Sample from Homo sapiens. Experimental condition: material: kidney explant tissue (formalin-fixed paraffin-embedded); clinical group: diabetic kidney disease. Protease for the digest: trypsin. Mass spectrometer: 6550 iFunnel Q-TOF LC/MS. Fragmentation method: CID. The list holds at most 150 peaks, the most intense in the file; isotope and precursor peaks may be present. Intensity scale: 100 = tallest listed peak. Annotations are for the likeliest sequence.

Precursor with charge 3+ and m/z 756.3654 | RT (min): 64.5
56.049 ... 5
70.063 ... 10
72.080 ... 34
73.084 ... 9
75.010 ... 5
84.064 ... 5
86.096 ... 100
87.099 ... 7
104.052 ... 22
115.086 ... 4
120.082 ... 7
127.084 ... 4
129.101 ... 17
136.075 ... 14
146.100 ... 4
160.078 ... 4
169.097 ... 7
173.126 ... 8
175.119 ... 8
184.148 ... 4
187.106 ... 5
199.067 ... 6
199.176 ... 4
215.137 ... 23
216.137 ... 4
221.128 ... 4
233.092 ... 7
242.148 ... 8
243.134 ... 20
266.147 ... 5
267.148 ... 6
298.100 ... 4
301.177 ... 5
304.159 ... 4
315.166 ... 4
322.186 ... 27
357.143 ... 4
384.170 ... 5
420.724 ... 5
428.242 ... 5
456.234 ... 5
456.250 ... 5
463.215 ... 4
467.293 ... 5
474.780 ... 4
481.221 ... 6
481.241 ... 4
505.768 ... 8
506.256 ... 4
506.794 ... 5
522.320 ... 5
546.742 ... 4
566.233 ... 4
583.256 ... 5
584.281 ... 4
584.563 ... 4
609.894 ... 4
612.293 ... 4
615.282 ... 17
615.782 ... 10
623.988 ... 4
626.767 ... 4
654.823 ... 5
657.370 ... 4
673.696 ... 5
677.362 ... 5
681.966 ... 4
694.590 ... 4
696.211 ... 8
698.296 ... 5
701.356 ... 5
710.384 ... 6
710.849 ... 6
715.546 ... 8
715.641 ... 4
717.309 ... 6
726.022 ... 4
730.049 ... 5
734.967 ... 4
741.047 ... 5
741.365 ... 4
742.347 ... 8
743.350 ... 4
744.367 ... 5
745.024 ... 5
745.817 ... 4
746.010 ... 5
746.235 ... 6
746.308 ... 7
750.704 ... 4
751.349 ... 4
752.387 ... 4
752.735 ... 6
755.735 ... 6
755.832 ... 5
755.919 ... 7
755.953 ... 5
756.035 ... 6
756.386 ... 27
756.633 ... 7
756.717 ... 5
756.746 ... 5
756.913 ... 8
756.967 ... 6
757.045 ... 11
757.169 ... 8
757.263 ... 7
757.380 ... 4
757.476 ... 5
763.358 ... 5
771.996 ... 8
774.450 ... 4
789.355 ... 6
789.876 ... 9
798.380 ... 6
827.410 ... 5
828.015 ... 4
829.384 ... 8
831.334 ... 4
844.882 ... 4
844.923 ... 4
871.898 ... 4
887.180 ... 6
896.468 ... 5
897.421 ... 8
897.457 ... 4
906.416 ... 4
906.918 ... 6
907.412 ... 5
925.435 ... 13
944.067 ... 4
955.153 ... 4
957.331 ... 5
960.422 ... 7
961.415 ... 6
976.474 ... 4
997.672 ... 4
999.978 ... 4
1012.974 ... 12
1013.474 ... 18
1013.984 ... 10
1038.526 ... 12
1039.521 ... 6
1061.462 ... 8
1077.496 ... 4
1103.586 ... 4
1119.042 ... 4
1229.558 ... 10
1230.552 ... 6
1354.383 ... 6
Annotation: no ion series assigned
Candidate peptides: not identified
Observed mass: 2266.074 Da